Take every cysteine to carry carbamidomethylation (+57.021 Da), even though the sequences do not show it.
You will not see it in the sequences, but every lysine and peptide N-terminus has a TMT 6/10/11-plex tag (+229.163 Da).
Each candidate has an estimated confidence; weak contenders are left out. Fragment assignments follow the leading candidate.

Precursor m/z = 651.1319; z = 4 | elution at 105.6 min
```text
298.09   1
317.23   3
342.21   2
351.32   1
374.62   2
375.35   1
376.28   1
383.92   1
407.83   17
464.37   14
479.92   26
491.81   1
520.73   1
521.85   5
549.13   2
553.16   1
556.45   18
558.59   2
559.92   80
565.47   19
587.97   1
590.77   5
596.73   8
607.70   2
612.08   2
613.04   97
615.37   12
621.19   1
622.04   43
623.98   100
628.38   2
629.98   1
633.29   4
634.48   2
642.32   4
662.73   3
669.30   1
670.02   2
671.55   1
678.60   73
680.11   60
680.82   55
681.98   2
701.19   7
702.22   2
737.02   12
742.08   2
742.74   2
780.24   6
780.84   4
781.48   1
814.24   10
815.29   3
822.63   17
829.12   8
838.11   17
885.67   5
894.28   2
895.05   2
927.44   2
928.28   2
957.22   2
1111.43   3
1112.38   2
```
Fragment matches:
317.23	b1+
407.83	b6++
464.37	b7++
479.92	y6++
556.45	b9-H2O++
559.92	y7++
565.47	b9++
613.04	b10-H2O++
615.37	y3-H2O+
622.04	b10++
623.98	y8++
633.29	y3+
678.60	b11++
680.11	y9++
737.02	y10++
742.74	b12++
822.63	b13++
829.12	y12-H2O++
838.11	y12++
885.67	y13-H2O++
Best hit: SVATLILDSLLQCPIDTRK [firm]
Calculated monoisotopic mass: 2600.4977 Da
Precursor mass error: +0.3 ppm
Share of listed intensity explained: 79%
Bonds covered: 9 of 18
Taxon: Mus musculus
Neutral mass: 2600.498 Da

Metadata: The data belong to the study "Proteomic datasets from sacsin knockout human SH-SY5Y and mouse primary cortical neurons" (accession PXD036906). The sample was sourced from Mus musculus. The digest was prepared with trypsin. How were the ions fragmented? By CID. The fragment scans are low resolution (about ±0.5 m/z).